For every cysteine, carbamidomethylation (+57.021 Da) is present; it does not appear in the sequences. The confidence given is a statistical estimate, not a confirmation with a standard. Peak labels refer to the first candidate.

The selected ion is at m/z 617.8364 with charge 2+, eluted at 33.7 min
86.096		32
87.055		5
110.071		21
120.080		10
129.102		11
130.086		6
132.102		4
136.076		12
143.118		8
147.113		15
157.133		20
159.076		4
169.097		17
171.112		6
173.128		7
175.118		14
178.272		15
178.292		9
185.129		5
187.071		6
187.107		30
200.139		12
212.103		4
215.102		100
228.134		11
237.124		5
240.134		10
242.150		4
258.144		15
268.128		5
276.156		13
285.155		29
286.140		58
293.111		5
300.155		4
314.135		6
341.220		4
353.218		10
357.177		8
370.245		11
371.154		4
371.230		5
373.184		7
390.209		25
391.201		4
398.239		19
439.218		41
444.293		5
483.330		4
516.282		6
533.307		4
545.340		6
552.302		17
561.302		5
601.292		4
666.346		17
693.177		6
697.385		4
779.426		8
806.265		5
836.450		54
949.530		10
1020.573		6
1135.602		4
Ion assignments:
immonium L/I 86.096
immonium N 87.055
y1-H2O 129.102
y1-NH3 130.086
immonium Y 136.076
int. LG-CO 143.118
y1 147.113
int. AL-CO 157.133
int. DA-CO 159.076
int. LG 171.112
int. AL 185.129
int. DA 187.071
a2 187.107
int. LN-CO 200.139
b2 215.102
int. LN 228.134
int. ALG 242.150
a3 258.144
b3-H2O 268.128
y2 276.156
int. GLN 285.155
b3 286.140
int. YE 293.111
int. DAL 300.155
int. LNI 341.220
int. DALG 357.177
int. LGLN 398.239
y3 439.218
y4 552.302
y5 666.346
y6 779.426
y7 836.450
y8 949.530
y9 1020.573
y10 1135.602
Candidate: VDALGLNIYEK (prob. 0.99)
Molecular formula: C56H91N13O18
Mass error: -1.8 ppm
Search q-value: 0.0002
Source protein: Ezrin (EZR, P15311)
Precursor neutral mass: 1233.658 Da
Termini: one end was not made by the enzyme
Residues the ladder does not order: none

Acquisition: The sample under study is from Homo sapiens. The study asks how leader and follower cell subpopulations, isolated from a collectively invading cancer cell population by image-guided selection (SaGA), communicate during cooperative invasion. Conditioned media from the two subpopulations were compared by label-free proteomics to define differences in their secreted proteins. Conditions of this sample: material: conditioned medium; strain: follower subpopulation. The protease here was trypsin. The peptide ions were fragmented by HCD; the mass spectrometer was Thermo Orbitrap Fusion Lumos Tribrid.